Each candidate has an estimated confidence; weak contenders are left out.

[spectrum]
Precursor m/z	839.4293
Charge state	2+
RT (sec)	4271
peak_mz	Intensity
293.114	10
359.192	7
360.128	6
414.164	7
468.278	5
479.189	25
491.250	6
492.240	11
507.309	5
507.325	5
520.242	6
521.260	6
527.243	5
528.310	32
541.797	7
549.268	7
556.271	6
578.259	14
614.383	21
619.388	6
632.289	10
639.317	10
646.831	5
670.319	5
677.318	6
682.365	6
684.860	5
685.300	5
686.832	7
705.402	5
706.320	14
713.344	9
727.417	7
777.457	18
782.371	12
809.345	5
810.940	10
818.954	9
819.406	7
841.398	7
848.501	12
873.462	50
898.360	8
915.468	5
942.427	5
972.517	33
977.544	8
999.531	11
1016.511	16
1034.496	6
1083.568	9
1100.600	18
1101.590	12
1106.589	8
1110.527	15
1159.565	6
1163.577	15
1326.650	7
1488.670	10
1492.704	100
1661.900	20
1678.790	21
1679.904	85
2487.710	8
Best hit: YEWVQVSGDPSAVLK, 0.90
PTMs: none
Chemical formula: C77H116N18O24
Share of listed intensity explained: 25%
Backbone bonds with an ion: 6 of 14
Precursor neutral mass: 1676.844 Da
Fragment assignments: 614.38 -> y6; 873.46 -> y9; 972.52 -> y10; 1100.60 -> y11; 293.11 -> b2; 479.19 -> b3; 578.26 -> b4; 706.32 -> b5; 1083.57 -> y11-NH3; 541.80 -> y11-H2O 2+; 684.86 -> y13-NH3 2+; 468.28 -> PSAVL internal

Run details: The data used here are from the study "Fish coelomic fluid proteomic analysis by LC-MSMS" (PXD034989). Cleavage enzyme: trypsin. For these measurements the instrument was timsTOF Pro.